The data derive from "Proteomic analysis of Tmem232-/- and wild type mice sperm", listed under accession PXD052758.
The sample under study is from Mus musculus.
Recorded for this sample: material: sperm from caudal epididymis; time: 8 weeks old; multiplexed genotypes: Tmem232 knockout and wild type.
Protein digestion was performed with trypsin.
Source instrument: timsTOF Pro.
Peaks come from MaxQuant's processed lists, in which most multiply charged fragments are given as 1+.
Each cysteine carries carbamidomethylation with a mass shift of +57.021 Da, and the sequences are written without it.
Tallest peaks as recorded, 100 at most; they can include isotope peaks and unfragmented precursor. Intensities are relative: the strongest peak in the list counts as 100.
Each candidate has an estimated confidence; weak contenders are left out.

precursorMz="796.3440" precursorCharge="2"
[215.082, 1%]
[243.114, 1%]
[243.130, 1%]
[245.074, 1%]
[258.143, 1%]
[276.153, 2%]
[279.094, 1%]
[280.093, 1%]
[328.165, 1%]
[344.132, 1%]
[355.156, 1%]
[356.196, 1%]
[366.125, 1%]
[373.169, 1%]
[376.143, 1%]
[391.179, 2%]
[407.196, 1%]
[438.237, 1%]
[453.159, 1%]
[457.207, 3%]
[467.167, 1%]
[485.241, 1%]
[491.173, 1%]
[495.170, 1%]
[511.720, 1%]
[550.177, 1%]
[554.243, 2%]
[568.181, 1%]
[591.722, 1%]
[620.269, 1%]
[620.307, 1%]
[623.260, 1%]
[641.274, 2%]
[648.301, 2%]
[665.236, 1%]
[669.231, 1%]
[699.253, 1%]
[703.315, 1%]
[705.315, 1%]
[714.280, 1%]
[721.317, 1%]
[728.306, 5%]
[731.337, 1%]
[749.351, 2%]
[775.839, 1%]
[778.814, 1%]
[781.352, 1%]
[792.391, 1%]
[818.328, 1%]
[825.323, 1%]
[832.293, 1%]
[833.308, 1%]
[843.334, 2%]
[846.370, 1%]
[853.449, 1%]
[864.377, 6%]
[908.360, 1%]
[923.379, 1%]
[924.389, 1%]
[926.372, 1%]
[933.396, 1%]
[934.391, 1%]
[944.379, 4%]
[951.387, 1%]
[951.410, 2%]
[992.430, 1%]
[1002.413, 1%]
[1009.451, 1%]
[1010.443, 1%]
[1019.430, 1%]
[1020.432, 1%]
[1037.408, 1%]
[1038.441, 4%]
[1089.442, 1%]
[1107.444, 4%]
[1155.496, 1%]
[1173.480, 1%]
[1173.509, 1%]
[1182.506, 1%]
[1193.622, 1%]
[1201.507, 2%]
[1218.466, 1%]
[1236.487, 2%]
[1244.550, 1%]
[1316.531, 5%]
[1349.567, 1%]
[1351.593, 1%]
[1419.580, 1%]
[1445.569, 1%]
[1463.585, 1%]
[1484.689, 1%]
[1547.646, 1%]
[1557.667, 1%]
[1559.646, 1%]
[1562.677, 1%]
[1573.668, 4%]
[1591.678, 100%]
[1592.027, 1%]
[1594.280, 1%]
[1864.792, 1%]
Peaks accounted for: -
Possible peptides: no reliable match
Neutral mass: 1590.673 Da